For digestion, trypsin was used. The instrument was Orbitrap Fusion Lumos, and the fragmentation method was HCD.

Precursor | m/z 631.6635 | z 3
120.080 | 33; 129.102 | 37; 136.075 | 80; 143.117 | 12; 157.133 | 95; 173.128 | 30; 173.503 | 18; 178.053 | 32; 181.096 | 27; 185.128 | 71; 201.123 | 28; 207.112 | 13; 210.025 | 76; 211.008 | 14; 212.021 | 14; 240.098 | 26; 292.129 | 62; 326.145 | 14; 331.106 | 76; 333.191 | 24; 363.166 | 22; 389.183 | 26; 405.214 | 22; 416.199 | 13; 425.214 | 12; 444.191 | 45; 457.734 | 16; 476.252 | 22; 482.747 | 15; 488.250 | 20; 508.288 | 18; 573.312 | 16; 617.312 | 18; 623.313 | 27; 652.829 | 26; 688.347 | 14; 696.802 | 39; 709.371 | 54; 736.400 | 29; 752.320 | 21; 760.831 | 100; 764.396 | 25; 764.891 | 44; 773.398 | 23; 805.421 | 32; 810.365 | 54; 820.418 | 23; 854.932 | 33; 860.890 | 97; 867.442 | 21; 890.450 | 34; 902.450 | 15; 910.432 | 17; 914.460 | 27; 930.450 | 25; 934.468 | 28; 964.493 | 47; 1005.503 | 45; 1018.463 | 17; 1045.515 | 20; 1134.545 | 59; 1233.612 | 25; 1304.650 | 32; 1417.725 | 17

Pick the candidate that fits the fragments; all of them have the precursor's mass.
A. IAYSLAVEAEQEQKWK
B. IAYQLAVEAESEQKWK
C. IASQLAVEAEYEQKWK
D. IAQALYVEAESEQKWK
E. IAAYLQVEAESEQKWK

(B)
Compare the matched b and y ions: 7 for A, 16 for B, 5 for C, 11 for D and 11 for E.

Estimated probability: 99%
Peak identities:
a2 157.13
Y immonium 136.08
b2 185.13
y9 1134.55
y12++ 709.37
y8 1005.50
y13-NH3++ 764.89
y1-H2O 129.10
y15++ 890.45
y14++ 854.93
b12 1304.65
y6 805.42
y7 934.47
y11++ 652.83
y10 1233.61
y13-H2O++ 764.40
y2 333.19
y13++ 773.40
b4 476.25
internal-AYQ 363.17
internal-YQL 405.21
y10++ 617.31
y12 1417.73